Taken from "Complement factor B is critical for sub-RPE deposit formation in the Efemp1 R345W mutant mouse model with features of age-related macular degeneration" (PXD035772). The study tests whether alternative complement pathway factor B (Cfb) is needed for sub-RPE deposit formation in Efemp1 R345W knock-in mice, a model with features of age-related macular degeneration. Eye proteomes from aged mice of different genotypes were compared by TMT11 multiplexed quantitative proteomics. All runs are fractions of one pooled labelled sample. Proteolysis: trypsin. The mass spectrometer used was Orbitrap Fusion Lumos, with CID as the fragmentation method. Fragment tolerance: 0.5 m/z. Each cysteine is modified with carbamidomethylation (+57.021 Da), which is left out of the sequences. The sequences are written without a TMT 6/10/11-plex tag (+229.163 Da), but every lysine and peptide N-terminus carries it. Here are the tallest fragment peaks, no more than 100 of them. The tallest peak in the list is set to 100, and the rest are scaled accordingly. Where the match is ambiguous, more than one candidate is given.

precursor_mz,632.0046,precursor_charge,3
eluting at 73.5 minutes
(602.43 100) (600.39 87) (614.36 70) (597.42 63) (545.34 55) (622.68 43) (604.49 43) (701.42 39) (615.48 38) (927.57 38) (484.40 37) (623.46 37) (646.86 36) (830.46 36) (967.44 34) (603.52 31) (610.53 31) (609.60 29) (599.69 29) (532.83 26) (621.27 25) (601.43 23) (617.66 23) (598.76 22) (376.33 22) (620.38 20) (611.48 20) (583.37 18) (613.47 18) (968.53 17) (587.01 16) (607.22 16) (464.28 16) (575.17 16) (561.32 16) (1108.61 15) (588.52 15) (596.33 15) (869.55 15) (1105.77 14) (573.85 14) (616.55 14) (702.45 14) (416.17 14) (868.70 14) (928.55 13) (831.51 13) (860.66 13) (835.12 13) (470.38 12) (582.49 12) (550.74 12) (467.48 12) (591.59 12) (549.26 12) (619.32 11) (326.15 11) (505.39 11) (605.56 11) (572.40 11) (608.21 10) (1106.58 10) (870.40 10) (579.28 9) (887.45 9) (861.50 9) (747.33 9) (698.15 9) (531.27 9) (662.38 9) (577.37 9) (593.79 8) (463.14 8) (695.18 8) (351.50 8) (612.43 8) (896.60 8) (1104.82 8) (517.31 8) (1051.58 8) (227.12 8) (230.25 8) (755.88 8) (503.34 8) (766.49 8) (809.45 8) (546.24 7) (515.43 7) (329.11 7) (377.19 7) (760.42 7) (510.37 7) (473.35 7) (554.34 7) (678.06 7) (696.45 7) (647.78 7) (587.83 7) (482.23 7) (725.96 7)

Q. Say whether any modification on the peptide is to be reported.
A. Negative.

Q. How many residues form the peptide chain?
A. Number of residues: 13.

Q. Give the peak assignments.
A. [(376.33, "y1"), (377.19, "y1 iso1"), (464.28, "y6^2"), (473.35, "b3"), (484.40, "b7^2"), (505.39, "y2"), (532.83, "b8^2 or y7^2"), (554.34, "b4-18"), (572.40, "b4"), (588.52, "b9-18^2 or y8-18^2"), (597.42, "b9^2 or y8^2"), (602.43, "y3"), (603.52, "y3 iso1"), (646.86, "b10^2"), (701.42, "b5 or y4"), (830.46, "b6 or y5"), (927.57, "y6"), (928.55, "y6 iso1"), (967.44, "b7"), (968.53, "b7 iso1")]

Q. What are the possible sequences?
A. ADGVEEHPEVPEK (confident, 99%)

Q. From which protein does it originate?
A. TELO2-interacting protein 2 (Tti2, Q8BGV4), residues 101 to 113.

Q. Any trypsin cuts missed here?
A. No, none.

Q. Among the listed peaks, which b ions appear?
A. b3, b4, b7 and b10.